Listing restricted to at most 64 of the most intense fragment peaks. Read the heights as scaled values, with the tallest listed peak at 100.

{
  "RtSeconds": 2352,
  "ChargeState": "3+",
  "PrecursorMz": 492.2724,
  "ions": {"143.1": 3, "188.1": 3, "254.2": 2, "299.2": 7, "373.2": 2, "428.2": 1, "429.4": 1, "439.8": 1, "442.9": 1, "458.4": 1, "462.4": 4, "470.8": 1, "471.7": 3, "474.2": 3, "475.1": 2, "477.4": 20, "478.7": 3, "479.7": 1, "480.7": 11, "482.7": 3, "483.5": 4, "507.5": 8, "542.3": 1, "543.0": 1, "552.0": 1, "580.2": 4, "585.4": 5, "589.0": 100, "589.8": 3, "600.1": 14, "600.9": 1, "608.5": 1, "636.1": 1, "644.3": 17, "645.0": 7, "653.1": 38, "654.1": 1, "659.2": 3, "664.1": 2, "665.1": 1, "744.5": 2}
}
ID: [Carbamidomethyl]-IQYGGSVKPNNIK, probability 85%
Molecular formula: C65H107N19O20
Monoisotopic mass: 1473.7940 Da
Precursor error: +0.9 ppm
Explained intensity: 63%
Cleavages seen: 4 of 12
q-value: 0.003
Protein match: Triosephosphate isomerase (tpiA, A6QF83)
Position in protein: 210-222
Residues whose order the peaks leave open: G4-K8, P9-K13
Fragment annotation: 143.1 a1, 299.2 b2, 462.4 b3, 507.5 y10^2, 585.4 y5, 589.0 y11^2, 644.3 y12-H2O^2 or y12-NH3^2, 653.1 y12^2

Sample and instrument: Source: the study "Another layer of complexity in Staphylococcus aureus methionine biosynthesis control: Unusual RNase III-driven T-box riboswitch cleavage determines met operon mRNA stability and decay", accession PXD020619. This one is from Staphylococcus aureus subsp. aureus str. Newman. The digest was prepared with trypsin. Frag. method: CID. The fragment scans are low resolution (about ±0.5 m/z).